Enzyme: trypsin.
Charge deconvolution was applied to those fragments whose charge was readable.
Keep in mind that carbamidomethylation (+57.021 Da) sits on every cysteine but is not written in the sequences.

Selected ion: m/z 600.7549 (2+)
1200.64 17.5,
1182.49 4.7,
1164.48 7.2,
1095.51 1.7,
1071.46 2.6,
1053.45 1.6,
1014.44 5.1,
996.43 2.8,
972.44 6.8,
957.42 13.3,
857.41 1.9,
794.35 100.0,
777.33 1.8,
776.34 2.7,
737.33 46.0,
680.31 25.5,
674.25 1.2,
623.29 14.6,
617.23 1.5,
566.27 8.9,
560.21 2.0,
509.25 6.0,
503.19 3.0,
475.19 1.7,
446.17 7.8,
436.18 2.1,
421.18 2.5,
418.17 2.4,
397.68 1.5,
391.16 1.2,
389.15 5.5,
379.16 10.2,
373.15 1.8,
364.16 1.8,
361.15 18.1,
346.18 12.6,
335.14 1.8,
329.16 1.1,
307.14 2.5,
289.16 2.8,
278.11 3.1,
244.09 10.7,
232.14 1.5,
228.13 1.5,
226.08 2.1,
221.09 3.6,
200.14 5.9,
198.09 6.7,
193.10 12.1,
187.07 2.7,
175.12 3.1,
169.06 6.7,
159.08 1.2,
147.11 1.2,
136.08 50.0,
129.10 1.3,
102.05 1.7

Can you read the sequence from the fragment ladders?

For the precursor at m/z 600.7549 in charge state 2+, the neutral mass is 1199.495 Da.

Reading from the C-terminal end, the y series starts at water plus a proton (19.018):
y1 175.12: +156.10 = R
y2 232.14: +57.02 = G
y3 289.16: +57.02 = G
y4 346.18: +57.02 = G
y5 509.25: +163.07 = Y
y6 566.27: +57.02 = G
y7 623.29: +57.02 = G
y8 680.31: +57.02 = G
y9 737.33: +57.02 = G
y10 794.35: +57.02 = G
y11 957.42: +163.07 = Y
y12 1014.44: +57.02 = G
y13 1071.46: +57.02 = G
Interval from the last y ion to the full peptide (MH+): 129.04 = E

b ions: N-terminus first, starting mass one proton (1.007):
b 187.07: +186.06 = a gap that fits W, or A + D, or E + G (order open)
b 244.09: +57.02 = G

EGGYGGGGGYGGGR, calculated mass 1199.496 Da, is the peptide that was matched.

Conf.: 99%
Peak assignments: y10 = 794.35 | imm. Y = 136.08 | y9 = 737.33 | y8 = 680.31 | y7 = 623.29 | y11 = 957.42 | y4 = 346.18 | internal GY-28 = 193.10 | b3 = 244.09 | y6 = 566.27 | b5-18 = 446.17 | b2-18 = 169.06 | y5 = 509.25 | b4-18 = 389.15 | y12 = 1014.44 | internal GY = 221.09 | internal GGY = 278.11 | y1 = 175.12 | b6-18 = 503.19 | y3 = 289.16 | b2 = 187.07 | y13 = 1071.46 | b3-18 = 226.08 | b7-18 = 560.21 | internal GGYG = 335.14 | y10-17 = 777.33 | a1 = 102.05 | y10(2+) = 397.68 | b8-18 = 617.23 | y2 = 232.14 | a2 = 159.08 | b9-18 = 674.25 | y4-17 = 329.16